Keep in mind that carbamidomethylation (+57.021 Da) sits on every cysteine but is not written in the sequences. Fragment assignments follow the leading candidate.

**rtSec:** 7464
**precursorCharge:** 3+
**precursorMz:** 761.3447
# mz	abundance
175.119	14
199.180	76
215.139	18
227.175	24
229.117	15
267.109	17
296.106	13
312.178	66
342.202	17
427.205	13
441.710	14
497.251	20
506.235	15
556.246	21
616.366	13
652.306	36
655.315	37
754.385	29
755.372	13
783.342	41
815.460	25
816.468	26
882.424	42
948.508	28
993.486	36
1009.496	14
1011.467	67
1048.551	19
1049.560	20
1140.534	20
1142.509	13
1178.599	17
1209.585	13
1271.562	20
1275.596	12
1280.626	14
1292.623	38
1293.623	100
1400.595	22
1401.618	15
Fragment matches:
y1	175.119
y2	312.178
y3	427.205
y4	556.246
y5	655.315
y6	754.385
y9	1140.534
b2	267.109
b6	652.306
b7	783.342
b8	882.424
b8^2	441.710
b9	1011.467
b9^2	506.235
b10	1142.509
b11	1271.562
b12	1400.595
y8-18	993.486
int(VE)	229.117
Possible peptides:
#1 HEAVSQMVEMEEQVVEDHR - 99%
Modified residues: none
Calculated monoisotopic mass: 2281.0103 Da
Precursor mass error: +0.8 ppm
Backbone bonds with an ion: 14 of 18
From protein: Kinesin-like protein KIF2A (KIF2A, O00139)
Position in protein: 611-629
Organism: Homo sapiens
Observed mass: 2281.012 Da
Residues the ladder does not order: H1-E2, A3-Q6

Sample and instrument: The sample under study is from Homo sapiens. Sample details: material: peripheral blood mononuclear cell nuclear extract; treatment: none (nuclear proteome); extract: nuclear extract, FASP digest; method: label-free, SAX fractionation; fraction: SAX pH 3. Fragmentation | HCD.